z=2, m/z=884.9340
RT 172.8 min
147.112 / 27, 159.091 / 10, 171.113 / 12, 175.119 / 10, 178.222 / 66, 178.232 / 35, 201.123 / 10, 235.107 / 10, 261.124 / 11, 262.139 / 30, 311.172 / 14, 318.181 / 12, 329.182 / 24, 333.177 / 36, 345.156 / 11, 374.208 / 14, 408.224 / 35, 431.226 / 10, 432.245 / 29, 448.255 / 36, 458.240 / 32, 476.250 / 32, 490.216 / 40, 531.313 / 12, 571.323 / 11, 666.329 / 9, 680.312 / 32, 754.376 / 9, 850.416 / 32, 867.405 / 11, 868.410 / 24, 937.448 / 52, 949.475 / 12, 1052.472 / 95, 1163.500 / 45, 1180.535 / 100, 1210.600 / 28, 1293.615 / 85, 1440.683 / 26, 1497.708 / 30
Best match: TGLGFLQDSGLC[Methylthio]VVADK, probability 99%
Calculated monoisotopic mass: 1767.8535 Da | Matched intensity: 69% | Bonds covered: 13 of 16 | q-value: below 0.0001 | Source protein: DNA-directed RNA polymerase I subunit RPA2 (Polr1b, P70700) | Location: 443-459 | Protein's organism: Mus musculus | Residues the ladder does not order: T1-L3, G10-L11
Assignments:
147.112 / 27 "y1", 159.091 / 10 "unknown", 171.113 / 12 "internal GL", 175.119 / 10 "unknown", 178.222 / 66 "unknown", 178.232 / 35 "unknown", 201.123 / 10 "unknown", 235.107 / 10 "unknown", 261.124 / 11 "unknown", 262.139 / 30 "y2", 311.172 / 14 "b4-H2O", 318.181 / 12 "internal LGF", 329.182 / 24 "b4", 333.177 / 36 "y3", 345.156 / 11 "unknown", 374.208 / 14 "unknown", 408.224 / 35 "unknown", 431.226 / 10 "unknown", 432.245 / 29 "y4", 448.255 / 36 "a5", 458.240 / 32 "b5-H2O", 476.250 / 32 "b5", 490.216 / 40 "unknown", 531.313 / 12 "y5", 571.323 / 11 "b6-H2O", 666.329 / 9 "unknown", 680.312 / 32 "y6", 754.376 / 9 "unknown", 850.416 / 32 "y8", 867.405 / 11 "unknown", 868.410 / 24 "unknown", 937.448 / 52 "y9", 949.475 / 12 "unknown", 1052.472 / 95 "y10", 1163.500 / 45 "y11-NH3", 1180.535 / 100 "y11", 1210.600 / 28 "unknown", 1293.615 / 85 "y12", 1440.683 / 26 "y13", 1497.708 / 30 "y14"

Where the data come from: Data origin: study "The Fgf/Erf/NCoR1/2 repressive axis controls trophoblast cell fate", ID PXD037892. The sample derives from Mus musculus. Experimental condition: strain: TSGFP trophoblast stem cell line; material: trophoblast stem cells; genotype: Tbl1x-3xFlag overexpression; treatment: PD0325901; dose: 3 µM; extract: anti-FLAG co-immunoprecipitation of nuclear extract, on-bead digest; method: Orbitrap Fusion Lumos. Digestion: trypsin. Fragmentation used: HCD.